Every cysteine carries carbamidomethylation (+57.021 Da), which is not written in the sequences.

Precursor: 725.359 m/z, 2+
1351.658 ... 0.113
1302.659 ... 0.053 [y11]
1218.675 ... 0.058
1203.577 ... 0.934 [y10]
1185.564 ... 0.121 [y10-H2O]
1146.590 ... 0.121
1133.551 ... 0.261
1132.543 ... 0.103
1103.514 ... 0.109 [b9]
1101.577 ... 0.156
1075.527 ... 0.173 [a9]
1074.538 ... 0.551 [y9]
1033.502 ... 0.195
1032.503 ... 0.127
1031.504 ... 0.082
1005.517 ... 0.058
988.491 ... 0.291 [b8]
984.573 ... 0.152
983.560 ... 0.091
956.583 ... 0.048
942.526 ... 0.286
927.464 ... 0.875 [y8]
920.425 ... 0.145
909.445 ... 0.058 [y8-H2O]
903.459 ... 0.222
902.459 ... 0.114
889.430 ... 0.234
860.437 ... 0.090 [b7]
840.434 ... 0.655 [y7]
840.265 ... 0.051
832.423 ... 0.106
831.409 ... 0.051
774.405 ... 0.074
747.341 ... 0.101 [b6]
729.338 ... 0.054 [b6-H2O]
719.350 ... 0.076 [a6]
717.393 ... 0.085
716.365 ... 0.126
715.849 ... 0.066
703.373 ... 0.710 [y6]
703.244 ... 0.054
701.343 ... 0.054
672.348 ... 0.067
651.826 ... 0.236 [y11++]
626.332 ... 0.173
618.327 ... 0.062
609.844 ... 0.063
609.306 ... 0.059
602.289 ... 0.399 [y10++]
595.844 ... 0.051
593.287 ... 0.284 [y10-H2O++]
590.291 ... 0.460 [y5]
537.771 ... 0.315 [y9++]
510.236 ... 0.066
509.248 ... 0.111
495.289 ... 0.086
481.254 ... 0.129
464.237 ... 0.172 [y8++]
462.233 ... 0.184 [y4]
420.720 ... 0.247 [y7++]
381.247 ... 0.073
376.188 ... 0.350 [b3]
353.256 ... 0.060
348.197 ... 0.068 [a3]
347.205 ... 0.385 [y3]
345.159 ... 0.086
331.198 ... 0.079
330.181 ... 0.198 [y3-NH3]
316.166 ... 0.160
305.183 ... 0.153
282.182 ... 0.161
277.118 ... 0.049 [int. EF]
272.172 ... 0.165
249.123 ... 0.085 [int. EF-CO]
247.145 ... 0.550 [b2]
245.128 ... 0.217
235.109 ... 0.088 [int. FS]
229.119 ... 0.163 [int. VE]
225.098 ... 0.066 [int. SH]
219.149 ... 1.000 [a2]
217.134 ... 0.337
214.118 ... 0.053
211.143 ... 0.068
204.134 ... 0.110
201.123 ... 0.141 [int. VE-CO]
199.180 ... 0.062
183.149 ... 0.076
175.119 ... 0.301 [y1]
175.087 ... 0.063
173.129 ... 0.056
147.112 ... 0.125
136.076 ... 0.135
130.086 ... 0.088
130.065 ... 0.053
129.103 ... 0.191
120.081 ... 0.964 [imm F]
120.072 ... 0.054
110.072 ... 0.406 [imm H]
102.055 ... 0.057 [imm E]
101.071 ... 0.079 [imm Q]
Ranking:
- FVEFSHLQDATR, 99%
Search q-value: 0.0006; Source protein: RNA-binding protein 10 (RBM10, P98175); Residues: 175-186; Measured neutral mass: 1448.703 Da; Specificity: one end was not made by the enzyme; Order not shown by the fragments: A10-T11

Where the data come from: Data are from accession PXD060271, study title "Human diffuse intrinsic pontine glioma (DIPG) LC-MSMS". Species of origin: Homo sapiens. The study examines how H3.3K27M oncohistones drive CREB5/ID1 expression to sustain stem-like states in diffuse intrinsic pontine glioma (DIPG) cells, and how CREB5 works with the chromatin remodeler BRG1. This dataset is an anti-Flag immunoprecipitation mass spectrometry experiment in DIPG cells, comparing a Flag-tagged bait with an empty vector control. Proteins were proteolysed with trypsin. Fragmentation by HCD; spectra measured on Q Exactive HF.